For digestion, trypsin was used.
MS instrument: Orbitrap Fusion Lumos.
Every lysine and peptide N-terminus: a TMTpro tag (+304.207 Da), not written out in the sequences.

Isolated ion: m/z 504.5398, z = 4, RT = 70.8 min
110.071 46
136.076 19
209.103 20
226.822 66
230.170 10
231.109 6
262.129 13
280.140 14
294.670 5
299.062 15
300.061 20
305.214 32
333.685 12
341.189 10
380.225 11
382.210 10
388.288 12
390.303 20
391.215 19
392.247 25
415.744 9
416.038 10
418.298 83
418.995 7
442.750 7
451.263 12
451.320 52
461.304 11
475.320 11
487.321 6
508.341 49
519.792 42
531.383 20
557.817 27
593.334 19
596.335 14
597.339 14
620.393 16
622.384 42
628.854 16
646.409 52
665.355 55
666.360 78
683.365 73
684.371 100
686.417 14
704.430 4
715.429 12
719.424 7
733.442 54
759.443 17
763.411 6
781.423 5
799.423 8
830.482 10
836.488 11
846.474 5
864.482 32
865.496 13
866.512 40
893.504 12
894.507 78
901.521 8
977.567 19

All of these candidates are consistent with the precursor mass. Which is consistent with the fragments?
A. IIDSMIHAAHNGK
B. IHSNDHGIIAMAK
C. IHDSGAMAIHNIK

Select A (IIDSMIHAAHNGK). The b and y ion matches total 20 for A, 3 for B and 3 for C.

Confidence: 0.99
Labelled peaks: 418.298 b1 | 733.442 b4 | 451.320 y1 | 646.409 b3 | 508.341 y2 | 110.071 immonium H | 622.384 y3 | 519.792 y7 2+ | 305.214 whole tag | 864.482 b5 | 557.817 b7 2+ | 209.103 internal HA | 390.303 a1 | 531.383 b2 | 977.567 b6 | 593.334 b8 2+ | 759.443 y4 | 628.854 b9 2+ | 280.140 internal HAA | 715.429 b4-H2O | 451.263 y6 2+ | 380.225 y4 2+ | 836.488 a5 | 830.482 y5 | 415.744 y5 2+ | 901.521 y6 | 799.423 y12 2+ | 442.750 y6-NH3 2+ | 846.474 b5-H2O